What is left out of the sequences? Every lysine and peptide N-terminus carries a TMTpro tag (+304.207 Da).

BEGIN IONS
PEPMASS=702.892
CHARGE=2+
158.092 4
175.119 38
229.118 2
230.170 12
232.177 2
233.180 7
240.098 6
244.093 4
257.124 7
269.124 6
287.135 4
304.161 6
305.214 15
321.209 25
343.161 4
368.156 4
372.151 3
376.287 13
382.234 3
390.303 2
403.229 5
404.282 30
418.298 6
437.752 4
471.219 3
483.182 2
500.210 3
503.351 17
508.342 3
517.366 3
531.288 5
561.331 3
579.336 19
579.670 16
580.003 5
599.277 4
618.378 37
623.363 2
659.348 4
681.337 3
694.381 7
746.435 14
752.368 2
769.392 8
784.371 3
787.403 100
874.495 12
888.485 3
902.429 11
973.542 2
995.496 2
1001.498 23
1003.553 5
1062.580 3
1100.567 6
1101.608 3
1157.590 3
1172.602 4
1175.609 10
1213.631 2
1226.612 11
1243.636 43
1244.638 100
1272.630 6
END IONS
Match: VVDQQQVER
Match confidence: confident
Mods: only the fixed ones | Formula: C53[13C]7H102N16[15N]2O20 | Explained intensity: 53% | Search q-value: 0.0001 | Protein: Transcriptional regulator ATRX (Atrx, Q61687) | Protein's organism: Mus musculus | Observed mass: 1403.769 Da
What each peak is:
175.12,y1
304.16,y2
403.23,y3
531.29,y4
659.35,y5
787.40,y6
902.43,y7
1001.50,y8
404.28,b1
503.35,b2
618.38,b3
746.44,b4
874.50,b5
158.09,y1-NH3
287.14,y2-NH3
769.39,y6-H2O
1213.63,b8-NH3
376.29,a1
694.38,precursor-NH3++
229.12,VE internal
244.09,DQ internal
257.12,QQ internal
343.16,VDQ internal
372.15,DQQ internal
471.22,VDQQ internal
500.21,DQQQ internal
305.21,intact tag

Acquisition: The sample comes from Mus musculus. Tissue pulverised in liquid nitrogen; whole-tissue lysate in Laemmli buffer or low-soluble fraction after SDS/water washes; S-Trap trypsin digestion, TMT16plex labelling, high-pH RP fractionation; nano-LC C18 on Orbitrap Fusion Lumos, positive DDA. Experimental condition: strain: C57BL/6J; genotype: wild type; mixed in run: ages 6, 15, 24 and 30 months. The digest was prepared with trypsin. The peptides were measured on Orbitrap Fusion Lumos.